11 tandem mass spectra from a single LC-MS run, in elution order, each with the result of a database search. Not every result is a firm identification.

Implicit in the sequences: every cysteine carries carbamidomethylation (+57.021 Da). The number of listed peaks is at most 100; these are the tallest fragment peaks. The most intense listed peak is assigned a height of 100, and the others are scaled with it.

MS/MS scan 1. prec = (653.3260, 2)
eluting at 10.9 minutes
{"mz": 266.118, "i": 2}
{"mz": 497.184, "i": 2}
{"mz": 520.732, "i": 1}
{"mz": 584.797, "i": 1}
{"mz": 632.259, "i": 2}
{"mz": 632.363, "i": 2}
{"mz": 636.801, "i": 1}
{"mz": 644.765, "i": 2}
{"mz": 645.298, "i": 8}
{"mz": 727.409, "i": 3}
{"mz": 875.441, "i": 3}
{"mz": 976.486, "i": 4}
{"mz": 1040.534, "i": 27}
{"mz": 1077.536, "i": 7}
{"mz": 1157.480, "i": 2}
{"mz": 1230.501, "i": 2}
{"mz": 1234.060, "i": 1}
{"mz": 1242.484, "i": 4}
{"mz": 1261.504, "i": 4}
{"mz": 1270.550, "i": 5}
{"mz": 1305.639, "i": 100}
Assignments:
  727.409 y7
  1040.534 y10 +PTD
  584.797 y11^2+ +Q
Likeliest peptide: HQPTDLSPSAPR
Conf.: 90%
Intensity explained: 17%
Backbone bonds with an ion: 3 of 11

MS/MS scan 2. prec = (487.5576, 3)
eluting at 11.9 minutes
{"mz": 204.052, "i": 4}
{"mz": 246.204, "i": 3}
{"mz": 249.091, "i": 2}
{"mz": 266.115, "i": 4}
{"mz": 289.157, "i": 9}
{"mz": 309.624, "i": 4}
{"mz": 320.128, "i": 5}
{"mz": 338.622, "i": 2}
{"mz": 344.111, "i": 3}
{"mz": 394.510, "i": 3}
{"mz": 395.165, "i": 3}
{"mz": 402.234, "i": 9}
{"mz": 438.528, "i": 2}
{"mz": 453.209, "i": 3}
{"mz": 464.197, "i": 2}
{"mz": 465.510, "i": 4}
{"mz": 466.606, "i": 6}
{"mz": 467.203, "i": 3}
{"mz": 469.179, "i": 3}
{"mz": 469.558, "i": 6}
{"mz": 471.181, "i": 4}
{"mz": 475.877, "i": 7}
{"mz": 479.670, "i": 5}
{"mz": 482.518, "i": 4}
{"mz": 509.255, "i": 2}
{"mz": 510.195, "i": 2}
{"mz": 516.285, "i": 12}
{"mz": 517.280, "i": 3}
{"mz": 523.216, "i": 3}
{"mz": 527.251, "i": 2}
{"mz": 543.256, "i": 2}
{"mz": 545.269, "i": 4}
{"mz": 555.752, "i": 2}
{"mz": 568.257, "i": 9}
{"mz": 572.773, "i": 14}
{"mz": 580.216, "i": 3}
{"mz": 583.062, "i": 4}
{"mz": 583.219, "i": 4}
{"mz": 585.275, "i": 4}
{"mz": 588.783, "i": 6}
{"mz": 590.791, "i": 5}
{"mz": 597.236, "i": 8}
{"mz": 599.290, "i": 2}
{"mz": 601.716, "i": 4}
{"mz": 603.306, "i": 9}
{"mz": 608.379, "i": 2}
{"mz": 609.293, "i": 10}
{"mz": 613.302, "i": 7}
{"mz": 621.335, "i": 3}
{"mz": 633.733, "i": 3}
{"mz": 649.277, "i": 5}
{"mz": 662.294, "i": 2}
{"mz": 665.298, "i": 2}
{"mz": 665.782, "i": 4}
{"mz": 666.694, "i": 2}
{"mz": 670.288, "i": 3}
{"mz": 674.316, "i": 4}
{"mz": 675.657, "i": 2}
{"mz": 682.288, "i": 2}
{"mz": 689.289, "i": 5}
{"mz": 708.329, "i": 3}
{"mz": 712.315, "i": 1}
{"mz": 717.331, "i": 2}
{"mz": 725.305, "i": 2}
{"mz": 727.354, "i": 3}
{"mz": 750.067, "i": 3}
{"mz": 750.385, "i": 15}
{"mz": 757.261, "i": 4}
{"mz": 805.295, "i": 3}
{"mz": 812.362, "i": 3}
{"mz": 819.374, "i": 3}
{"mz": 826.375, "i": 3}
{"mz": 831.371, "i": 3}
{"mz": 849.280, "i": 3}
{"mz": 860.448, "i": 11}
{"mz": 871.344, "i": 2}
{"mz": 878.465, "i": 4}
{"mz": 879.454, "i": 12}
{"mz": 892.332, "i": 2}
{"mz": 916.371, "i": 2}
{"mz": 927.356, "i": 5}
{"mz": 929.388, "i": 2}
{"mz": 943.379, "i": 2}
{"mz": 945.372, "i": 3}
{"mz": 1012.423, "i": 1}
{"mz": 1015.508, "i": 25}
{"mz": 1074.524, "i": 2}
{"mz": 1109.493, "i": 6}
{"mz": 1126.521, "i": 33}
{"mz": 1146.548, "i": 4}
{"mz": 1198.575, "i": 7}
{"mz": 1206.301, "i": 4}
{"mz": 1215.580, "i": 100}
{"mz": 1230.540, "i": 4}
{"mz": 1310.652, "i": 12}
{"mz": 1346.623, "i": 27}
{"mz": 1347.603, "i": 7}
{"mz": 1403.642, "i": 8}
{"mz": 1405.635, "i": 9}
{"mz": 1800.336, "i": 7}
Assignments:
  289.157 y2 +NR
  516.285 y4 +NI
  603.306 y5 +S
  750.385 y6 +F
  1015.508 y8 +HQ
  572.773 y9^2+ +E
  1215.580 y10 +A
  1346.623 y11 +M
  1403.642 y12 +G
  583.219 b6
  945.372 b9 +QFS
  860.448 y7-18
  1126.521 y9-18
  1198.575 y10-17
  599.290 y10-18^2+
  665.298 y11-17^2+
  927.356 b9-18
  464.197 b9-18^2+
  395.165 internal-EHQ
Likeliest peptide: GGMAEHQFSNINR
Conf.: 99%
Intensity explained: 48%
Backbone bonds with an ion: 10 of 12

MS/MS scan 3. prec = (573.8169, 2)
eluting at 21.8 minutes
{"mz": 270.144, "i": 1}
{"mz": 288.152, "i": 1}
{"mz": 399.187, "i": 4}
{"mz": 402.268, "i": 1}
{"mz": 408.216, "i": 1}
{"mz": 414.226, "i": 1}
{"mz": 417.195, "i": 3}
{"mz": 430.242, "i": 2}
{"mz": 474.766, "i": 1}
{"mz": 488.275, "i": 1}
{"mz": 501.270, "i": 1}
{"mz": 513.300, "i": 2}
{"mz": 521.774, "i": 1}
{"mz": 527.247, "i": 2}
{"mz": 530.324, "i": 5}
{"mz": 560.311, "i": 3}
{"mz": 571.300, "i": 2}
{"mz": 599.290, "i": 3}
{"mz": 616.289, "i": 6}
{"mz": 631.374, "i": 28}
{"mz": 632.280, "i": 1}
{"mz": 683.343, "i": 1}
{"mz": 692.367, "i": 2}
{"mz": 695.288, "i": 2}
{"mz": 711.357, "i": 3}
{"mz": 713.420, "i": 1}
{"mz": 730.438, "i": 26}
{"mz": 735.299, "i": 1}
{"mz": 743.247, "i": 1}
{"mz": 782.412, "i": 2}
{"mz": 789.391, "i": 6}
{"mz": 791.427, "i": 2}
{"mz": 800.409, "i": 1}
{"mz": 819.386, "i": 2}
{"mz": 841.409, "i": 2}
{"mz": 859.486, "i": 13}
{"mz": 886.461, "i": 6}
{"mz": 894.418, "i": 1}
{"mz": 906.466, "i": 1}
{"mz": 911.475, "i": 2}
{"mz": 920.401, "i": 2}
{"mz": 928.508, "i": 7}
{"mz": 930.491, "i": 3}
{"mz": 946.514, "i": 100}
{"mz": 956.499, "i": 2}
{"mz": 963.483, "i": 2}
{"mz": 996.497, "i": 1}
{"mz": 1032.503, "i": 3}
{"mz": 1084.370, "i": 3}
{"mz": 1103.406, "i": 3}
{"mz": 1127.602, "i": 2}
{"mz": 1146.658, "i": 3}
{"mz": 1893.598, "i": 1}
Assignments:
  402.268 y4
  530.324 y5 +Q
  631.374 y6 +T
  730.438 y7 +V
  859.486 y8 +E
  430.242 y8^2+
  946.514 y9 +S
  288.152 b3 +SIS
  417.195 b4 +E
  513.300 y5-17
  713.420 y7-17
  928.508 y9-18
  270.144 b3-18
  399.187 b4-18
  599.290 b6-18
  911.475 b9-18
Likeliest peptide: SISEVTQAIAK
Conf.: 99%
Intensity explained: 72%
Backbone bonds with an ion: 6 of 10

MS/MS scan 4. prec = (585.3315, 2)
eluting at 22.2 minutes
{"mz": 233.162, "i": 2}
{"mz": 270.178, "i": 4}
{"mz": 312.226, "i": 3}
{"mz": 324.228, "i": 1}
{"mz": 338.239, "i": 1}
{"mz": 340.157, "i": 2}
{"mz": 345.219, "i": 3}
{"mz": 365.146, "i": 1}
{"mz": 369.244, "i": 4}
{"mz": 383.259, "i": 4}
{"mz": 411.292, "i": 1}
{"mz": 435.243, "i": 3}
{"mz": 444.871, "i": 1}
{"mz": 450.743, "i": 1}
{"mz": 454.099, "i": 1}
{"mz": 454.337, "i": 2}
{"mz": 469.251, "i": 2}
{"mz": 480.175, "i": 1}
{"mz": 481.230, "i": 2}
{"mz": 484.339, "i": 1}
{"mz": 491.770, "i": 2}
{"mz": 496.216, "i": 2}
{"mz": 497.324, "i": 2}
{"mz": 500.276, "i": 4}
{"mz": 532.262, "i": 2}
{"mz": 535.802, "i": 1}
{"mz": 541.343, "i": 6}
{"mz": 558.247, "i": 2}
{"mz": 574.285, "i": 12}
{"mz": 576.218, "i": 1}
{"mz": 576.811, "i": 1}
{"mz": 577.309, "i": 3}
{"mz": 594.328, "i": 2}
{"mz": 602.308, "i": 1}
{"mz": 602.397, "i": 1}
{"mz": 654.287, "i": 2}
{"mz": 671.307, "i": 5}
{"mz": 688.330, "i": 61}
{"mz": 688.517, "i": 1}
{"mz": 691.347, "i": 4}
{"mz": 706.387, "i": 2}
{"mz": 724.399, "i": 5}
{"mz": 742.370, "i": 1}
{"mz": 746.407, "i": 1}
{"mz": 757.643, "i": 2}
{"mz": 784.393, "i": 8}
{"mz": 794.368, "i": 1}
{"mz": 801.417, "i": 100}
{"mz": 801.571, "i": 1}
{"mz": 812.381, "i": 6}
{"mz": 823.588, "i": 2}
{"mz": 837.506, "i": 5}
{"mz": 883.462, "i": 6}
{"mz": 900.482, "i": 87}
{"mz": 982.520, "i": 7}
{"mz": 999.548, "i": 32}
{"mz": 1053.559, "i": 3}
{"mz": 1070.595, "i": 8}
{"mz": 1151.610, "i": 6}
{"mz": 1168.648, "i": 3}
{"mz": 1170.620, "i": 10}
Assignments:
  345.219 y3 +GIR
  574.285 y5 +ND
  688.330 y6 +N
  801.417 y7 +L
  900.482 y8 +V
  450.743 y8^2+
  999.548 y9 +V
  500.276 y9^2+
  1070.595 y10 +A
  535.802 y10^2+
  270.178 b3 +VAV
  369.244 b4 +V
  671.307 y6-17
  784.393 y7-17
  883.462 y8-17
  982.520 y9-17
  491.770 y9-17^2+
  1053.559 y10-17
  576.811 prec-17^2+
  312.226 internal-VVL
  383.259 internal-AVVL
Likeliest peptide: VAVVLNNDGIR
Conf.: 99%
Intensity explained: 79%
Backbone bonds with an ion: 7 of 10

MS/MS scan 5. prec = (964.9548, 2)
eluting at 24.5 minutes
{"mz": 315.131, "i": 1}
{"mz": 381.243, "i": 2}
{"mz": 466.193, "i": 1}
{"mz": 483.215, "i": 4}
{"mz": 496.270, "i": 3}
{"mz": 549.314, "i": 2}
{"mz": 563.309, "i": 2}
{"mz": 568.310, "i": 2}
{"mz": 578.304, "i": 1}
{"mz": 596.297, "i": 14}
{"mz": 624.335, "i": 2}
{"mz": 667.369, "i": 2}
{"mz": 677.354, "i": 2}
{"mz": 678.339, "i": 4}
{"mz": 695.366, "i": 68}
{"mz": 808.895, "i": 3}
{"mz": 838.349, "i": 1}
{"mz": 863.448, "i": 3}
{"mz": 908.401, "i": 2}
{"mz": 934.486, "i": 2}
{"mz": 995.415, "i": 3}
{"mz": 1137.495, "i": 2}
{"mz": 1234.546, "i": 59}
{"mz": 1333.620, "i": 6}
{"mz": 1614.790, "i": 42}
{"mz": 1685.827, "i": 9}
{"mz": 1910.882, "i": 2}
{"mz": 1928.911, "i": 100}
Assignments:
  908.401 y10
  995.415 y11 +S
  1137.495 y13 +AA
  1234.546 y14 +P
  1333.620 y15 +V
  1614.790 y18 +PAL
  1685.827 y19 +A
  315.131 b3 +DQA
  483.215 b5 +PA
  596.297 b6 +L
  695.366 b7 +V
  863.448 b9 +PA
  934.486 b10 +A
  466.193 b5-17
  578.304 b6-18
  677.354 b7-18
  678.339 b7-17
  667.369 a7
  1928.911 prec
Likeliest peptide: DQAPALVPAASATDDASGSGK
Conf.: 90%
Intensity explained: 94%
Backbone bonds with an ion: 9 of 20

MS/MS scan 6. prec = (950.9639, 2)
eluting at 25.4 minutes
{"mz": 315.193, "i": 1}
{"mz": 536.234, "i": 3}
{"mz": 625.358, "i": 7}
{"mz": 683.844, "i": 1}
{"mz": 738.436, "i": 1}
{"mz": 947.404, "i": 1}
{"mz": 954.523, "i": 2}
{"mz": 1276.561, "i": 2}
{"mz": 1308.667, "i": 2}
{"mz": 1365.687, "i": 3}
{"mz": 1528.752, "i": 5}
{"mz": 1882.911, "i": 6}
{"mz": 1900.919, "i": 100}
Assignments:
  625.358 y6
  738.436 y7 +L
  954.523 y9 +SE
  1308.667 y12 +PEQ
  1365.687 y13 +G
  1528.752 y14 +Y
  536.234 b5
  947.404 b9
  1276.561 b12 +SEL
  1900.919 prec
Likeliest peptide: EATAYGPEQSELPVNPAK
Conf.: 90%
Intensity explained: 94%
Backbone bonds with an ion: 6 of 17

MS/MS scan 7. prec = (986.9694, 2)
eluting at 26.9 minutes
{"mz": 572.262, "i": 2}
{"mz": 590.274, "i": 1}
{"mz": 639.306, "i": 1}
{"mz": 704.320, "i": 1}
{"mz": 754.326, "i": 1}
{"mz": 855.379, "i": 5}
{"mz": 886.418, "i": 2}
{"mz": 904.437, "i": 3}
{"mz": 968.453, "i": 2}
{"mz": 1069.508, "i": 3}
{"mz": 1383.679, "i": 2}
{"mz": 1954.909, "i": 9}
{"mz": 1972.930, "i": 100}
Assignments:
  639.306 y5
  754.326 y6 +D
  855.379 y7 +T
  968.453 y8 +I
  1069.508 y9 +T
  1383.679 y12 +NTV
  590.274 b7
  704.320 b8 +N
  904.437 b10 +TV
  572.262 b7-18
  886.418 b10-18
  1972.930 prec
Likeliest peptide: TGTGSSVNTVTITDSTEFR
Conf.: 90%
Intensity explained: 93%
Backbone bonds with an ion: 7 of 18

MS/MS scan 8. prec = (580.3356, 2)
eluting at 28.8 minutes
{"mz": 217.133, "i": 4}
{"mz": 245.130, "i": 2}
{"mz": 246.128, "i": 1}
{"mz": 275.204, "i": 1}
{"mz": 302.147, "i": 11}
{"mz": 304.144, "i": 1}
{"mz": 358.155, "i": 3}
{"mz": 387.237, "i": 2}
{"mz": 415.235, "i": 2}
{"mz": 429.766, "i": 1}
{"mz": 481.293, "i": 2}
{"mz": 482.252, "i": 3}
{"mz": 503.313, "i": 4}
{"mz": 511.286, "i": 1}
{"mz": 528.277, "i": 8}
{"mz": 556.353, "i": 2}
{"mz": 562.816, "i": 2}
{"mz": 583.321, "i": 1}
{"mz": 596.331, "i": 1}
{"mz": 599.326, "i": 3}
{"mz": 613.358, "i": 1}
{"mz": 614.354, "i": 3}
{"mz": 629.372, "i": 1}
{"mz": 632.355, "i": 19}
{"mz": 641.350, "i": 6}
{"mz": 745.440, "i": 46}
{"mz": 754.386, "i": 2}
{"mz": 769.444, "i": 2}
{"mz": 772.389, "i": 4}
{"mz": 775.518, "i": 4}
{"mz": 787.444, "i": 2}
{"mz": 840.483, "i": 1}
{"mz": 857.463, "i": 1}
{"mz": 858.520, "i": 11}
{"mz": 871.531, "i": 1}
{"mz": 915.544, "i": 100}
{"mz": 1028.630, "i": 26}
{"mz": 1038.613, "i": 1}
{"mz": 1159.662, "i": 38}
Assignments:
  275.204 y2 +KK
  503.313 y4 +DI
  632.355 y5 +E
  745.440 y6 +L
  858.520 y7 +L
  429.766 y7^2+
  915.544 y8 +G
  1028.630 y9 +L
  245.130 b2 +ML
  302.147 b3 +G
  415.235 b4 +L
  772.389 b7 +LED
  614.354 y5-18
  754.386 b7-18
  217.133 a2
  387.237 a4
  1159.662 prec
Likeliest peptide: MLGLLEDIKK
Conf.: 99%
Intensity explained: 85%
Backbone bonds with an ion: 8 of 9

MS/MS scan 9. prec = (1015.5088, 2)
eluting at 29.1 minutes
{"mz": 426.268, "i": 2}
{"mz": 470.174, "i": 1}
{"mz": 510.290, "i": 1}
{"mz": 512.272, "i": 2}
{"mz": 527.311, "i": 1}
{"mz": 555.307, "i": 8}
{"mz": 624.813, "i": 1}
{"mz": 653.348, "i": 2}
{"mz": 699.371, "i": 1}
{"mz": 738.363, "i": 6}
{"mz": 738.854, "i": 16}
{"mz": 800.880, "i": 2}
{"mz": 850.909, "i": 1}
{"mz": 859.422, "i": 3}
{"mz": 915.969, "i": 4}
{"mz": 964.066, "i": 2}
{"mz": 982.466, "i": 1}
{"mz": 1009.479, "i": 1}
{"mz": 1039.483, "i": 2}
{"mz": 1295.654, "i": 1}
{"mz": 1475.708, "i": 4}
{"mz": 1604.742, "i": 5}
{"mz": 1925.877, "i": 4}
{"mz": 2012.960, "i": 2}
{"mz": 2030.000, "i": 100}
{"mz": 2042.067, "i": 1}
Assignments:
  982.466 y10
  1039.483 y11 +G
  1475.708 y17
  738.363 y17^2+
  1604.742 y18 +E
  859.422 y19^2+ +L
  915.969 y20^2+ +L
  426.268 b4
  555.307 b5 +E
  850.909 y19-17^2+
  2030.000 prec
Likeliest peptide: AQLLEPGPGGAGTAGTGFDVSK
Conf.: 60%

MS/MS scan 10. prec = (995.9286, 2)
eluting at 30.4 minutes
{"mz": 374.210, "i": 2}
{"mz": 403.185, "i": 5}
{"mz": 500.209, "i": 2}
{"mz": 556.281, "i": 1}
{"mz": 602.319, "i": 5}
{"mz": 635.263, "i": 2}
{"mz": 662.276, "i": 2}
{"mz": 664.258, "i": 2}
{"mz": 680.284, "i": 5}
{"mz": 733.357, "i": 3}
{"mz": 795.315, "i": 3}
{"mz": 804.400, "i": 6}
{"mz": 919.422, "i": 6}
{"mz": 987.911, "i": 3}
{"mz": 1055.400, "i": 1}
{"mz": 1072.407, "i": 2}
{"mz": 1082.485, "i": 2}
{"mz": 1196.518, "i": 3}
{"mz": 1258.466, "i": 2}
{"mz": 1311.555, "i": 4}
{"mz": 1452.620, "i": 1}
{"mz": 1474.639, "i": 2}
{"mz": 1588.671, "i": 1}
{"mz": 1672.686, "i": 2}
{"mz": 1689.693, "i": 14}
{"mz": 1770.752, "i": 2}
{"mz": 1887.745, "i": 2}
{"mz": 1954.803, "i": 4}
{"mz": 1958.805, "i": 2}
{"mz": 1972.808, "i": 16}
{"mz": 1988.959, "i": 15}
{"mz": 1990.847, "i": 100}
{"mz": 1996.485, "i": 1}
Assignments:
  374.210 y3 +AQR
  602.319 y5 +DL
  733.357 y6 +M
  804.400 y7 +A
  919.422 y8 +D
  1082.485 y9 +Y
  1196.518 y10 +N
  1311.555 y11 +D
  1474.639 y12 +Y
  1588.671 y13 +N
  1689.693 y14 +T
  403.185 b4
  680.284 b6 +NY
  795.315 b7 +D
  1072.407 b9 +NY
  1258.466 b11 +DA
  1672.686 y14-17
  1770.752 y15-18
  662.276 b6-18
  1055.400 b9-17
Likeliest peptide: DSVTNYDNYDAMDLAQR
Conf.: 99%
Intensity explained: 33%
Backbone bonds with an ion: 11 of 16

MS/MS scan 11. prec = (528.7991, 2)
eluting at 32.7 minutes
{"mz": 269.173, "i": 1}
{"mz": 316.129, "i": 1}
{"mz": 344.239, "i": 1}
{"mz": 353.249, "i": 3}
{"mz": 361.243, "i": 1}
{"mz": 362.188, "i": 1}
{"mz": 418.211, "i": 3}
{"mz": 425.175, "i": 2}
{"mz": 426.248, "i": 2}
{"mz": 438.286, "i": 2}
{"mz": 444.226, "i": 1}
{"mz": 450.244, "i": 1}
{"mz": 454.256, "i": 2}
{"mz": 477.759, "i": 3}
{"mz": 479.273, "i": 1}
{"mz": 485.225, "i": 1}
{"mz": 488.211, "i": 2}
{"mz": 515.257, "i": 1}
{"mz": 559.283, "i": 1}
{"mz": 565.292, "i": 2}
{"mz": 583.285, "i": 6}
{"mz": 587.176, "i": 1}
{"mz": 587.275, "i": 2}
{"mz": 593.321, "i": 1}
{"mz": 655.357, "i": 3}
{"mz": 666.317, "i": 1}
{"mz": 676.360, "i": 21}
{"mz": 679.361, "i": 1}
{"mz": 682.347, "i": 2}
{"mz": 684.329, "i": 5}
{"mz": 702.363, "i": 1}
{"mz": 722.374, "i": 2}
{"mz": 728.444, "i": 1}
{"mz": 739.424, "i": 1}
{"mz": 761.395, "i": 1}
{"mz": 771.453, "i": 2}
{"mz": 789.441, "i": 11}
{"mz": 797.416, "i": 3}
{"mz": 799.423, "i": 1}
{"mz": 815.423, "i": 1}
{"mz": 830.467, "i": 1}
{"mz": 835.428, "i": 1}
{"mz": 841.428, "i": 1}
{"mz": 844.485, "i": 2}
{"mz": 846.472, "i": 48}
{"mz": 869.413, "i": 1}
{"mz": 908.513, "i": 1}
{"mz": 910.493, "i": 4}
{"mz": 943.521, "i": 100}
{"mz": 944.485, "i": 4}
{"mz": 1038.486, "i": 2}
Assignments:
  361.243 y3 +TIK
  676.360 y5 +WE
  789.441 y6 +L
  846.472 y7 +G
  943.521 y8 +P
  797.416 b7
  910.493 b8 +I
  771.453 y6-18
  316.129 internal-WE
  583.285 internal-PGLWE
  684.329 internal-PGLWET
Likeliest peptide: LPGLWETIK
Conf.: 99%
Intensity explained: 75%
Backbone bonds with an ion: 7 of 8

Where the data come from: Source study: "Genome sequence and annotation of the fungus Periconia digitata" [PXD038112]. The sample material stems from Periconia digitata. Experimental condition: strain: Y3 (CNCM I-4278); material: mycelium. Digestion was done with trypsin. Measured on timsTOF Pro.